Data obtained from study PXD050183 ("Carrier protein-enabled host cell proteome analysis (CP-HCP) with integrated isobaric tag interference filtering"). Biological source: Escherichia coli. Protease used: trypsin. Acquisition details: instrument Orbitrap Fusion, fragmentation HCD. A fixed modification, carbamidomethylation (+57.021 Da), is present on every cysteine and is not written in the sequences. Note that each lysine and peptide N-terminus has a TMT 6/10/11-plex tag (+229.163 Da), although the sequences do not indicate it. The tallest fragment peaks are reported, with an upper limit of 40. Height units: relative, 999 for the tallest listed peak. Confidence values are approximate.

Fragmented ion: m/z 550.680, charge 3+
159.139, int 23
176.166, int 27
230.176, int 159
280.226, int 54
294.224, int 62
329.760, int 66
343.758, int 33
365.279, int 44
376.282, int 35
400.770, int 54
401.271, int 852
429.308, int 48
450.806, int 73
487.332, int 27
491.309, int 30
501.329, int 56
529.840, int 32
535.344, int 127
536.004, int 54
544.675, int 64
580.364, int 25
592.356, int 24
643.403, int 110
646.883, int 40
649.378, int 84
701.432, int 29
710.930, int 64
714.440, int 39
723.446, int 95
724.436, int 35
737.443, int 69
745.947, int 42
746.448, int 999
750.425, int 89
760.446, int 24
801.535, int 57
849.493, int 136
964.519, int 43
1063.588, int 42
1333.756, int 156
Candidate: KVDVTGTS(fo)K, 90%
Modifications: formylation on S8 | Elemental formula: C64[13C]12H131N14[15N]3O22 | Theoretical neutral mass: 1648.9968 Da | Bond coverage: 8 of 8 | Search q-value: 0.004 | Protein match: Large ribosomal subunit protein uL3 (rplC, P60440) | Residues the ladder does not order: none
Annotated peaks: [(376.282, "y1"), (491.309, "y2"), (592.356, "y3"), (649.378, "y4"), (750.425, "y5"), (849.493, "y6"), (964.519, "y7"), (1063.588, "y8"), (294.224, "b1++"), (343.758, "b2++"), (801.535, "b3"), (401.271, "b3++"), (450.806, "b4++"), (501.329, "b5++"), (529.840, "b6++"), (580.364, "b7++"), (544.675, "precursor-H2O+++")]